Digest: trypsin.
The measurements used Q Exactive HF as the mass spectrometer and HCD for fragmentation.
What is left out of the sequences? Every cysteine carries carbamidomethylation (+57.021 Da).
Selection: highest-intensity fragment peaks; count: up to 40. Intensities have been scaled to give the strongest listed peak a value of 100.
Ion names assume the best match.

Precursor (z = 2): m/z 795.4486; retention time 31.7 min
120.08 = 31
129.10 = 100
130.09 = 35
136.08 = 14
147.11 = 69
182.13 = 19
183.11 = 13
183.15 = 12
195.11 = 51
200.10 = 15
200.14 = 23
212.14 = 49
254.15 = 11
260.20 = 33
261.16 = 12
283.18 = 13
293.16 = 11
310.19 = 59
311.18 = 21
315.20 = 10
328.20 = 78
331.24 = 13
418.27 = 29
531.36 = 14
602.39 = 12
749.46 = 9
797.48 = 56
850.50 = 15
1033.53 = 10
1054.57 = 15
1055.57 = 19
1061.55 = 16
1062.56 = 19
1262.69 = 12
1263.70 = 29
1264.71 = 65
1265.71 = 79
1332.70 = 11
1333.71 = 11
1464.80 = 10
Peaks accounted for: [(147.11, "y1 +K"), (260.20, "y2 +I"), (331.24, "y3 +A"), (418.27, "y4 +S"), (531.36, "y5 +L"), (602.39, "y6 +A"), (749.46, "y7 +F"), (850.50, "y8 +T"), (1262.69, "y12"), (200.14, "b2 +KA"), (328.20, "b3 +Q"), (129.10, "y1-H2O"), (130.09, "y1-NH3"), (182.13, "b2-H2O"), (183.11, "b2-NH3"), (310.19, "b3-H2O"), (311.18, "b3-NH3"), (200.10, "internal AQ"), (120.08, "immonium F")]
Best match: KAQPLSDTFALSAIK (prob. 0.99)
Modifications: none; Molecular formula: C72H120N18O22; Error: +0.1 ppm; Cleavages seen: 10 of 14; Neutral mass: 1588.883 Da; Stretches of unproven order: K1-A2, P4-D7